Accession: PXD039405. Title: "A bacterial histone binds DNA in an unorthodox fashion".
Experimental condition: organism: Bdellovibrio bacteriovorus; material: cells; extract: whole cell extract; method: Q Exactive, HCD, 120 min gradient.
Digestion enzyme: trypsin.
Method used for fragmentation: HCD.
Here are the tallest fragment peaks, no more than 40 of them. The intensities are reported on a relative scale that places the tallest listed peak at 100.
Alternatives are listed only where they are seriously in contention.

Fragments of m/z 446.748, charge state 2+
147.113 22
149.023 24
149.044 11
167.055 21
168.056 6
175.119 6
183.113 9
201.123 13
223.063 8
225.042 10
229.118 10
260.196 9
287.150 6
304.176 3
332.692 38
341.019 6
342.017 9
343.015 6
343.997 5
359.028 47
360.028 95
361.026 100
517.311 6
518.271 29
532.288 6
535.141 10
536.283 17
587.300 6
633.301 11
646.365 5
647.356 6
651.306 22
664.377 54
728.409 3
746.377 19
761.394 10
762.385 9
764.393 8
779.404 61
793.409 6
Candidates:
1. LDFRVDK, 99%
Formula: C40H65N11O12
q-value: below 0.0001
Peak assignments:
| m/z | ion |
|---|---|
| 147.113 | y1+ |
| 201.123 | a2+ |
| 229.118 | b2+ |
| 332.692 | y5++ |
| 517.311 | y4+ |
| 518.271 | int(DFRV) |
| 532.288 | b4+ |
| 646.365 | y5-H2O+ |
| 647.356 | y5-NH3+ |
| 664.377 | y5+ |
| 746.377 | b6+ |
| 761.394 | y6-H2O+ |
| 762.385 | y6-NH3+ |
| 779.404 | y6+ |